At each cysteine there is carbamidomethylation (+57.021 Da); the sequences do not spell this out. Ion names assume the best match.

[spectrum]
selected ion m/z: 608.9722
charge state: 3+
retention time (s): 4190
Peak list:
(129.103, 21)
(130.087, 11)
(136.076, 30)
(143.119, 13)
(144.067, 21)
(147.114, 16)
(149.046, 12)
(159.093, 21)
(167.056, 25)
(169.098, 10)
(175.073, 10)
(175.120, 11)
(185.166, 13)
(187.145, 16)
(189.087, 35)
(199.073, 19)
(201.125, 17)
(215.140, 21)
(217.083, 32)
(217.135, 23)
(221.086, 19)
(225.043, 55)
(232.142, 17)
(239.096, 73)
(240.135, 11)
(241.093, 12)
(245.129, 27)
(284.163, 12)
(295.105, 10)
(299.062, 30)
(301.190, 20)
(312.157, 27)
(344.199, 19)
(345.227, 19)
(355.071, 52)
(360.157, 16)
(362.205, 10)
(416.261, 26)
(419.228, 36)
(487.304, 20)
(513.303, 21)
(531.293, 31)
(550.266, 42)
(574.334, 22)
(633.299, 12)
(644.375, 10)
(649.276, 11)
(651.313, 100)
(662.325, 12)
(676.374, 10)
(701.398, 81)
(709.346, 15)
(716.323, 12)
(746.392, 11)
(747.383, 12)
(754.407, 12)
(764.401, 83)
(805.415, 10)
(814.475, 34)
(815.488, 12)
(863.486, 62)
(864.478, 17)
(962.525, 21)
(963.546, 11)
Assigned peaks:
147.114 y1
362.205 y3
419.228 y4
550.266 y5
651.313 y6
764.401 y7
962.525 y9
217.083 b2
716.323 b7
129.103 y1-H2O
130.087 y1-NH3
344.199 y3-H2O
633.299 y6-H2O
746.392 y7-H2O
747.383 y7-NH3
199.073 b2-H2O
312.157 b3-H2O
189.087 a2
360.157 internal-DPF
Peptide call: DTLSSDPFVVITMGSQK
Match confidence: 99%
Modified residues: none; Calculated mass: 1823.8975 Da; Mass error: -1.5 ppm; Matched intensity: 34%; Cleavages seen: 9 of 16; Residues the ladder does not order: D1-T2, L3-P7, S15-Q16

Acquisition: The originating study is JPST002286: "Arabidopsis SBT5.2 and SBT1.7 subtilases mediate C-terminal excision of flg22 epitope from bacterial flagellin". Experimental condition: organism: Arabidopsis thaliana; strain: Columbia; material: submerged culture medium; genotype: wild type; medium: B5 liquid medium with 1% sucrose; extract: Lys-C/trypsin digest. The digesting enzyme was trypsin. The mass spectrometer used was Q Exactive, with HCD as the fragmentation method.